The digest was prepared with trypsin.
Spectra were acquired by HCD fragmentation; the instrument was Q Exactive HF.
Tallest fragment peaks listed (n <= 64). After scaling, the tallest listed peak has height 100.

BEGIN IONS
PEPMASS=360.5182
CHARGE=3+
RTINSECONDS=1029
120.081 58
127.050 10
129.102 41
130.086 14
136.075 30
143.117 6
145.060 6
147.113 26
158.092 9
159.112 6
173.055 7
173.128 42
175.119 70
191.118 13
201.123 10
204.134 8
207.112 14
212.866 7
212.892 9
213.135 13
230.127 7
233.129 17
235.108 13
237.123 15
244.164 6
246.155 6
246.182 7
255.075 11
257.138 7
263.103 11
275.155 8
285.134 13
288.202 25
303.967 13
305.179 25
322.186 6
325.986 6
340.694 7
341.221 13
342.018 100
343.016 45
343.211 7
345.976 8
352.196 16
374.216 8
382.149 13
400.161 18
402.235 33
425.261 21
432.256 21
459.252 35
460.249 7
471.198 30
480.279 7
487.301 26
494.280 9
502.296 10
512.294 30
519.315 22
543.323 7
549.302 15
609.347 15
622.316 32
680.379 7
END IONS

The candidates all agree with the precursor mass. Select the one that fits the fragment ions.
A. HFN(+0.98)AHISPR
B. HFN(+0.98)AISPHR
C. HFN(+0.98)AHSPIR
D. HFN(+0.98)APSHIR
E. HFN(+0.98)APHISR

Answer: D

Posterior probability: 99%
Fragment matches:
| m/z | ion |
|---|---|
| 120.081 | imm. F |
| 158.092 | y1-NH3 |
| 175.119 | y1 |
| 213.135 | y3²⁺ |
| 257.138 | a2 |
| 285.134 | b2 |
| 288.202 | y2 |
| 305.179 | y5²⁺ |
| 340.694 | y6²⁺ |
| 382.149 | b3-H2O |
| 400.161 | b3 |
| 425.261 | y3 |
| 471.198 | b4 |
| 494.280 | y4-H2O |
| 512.294 | y4 |
| 609.347 | y5 |
| 680.379 | y6 |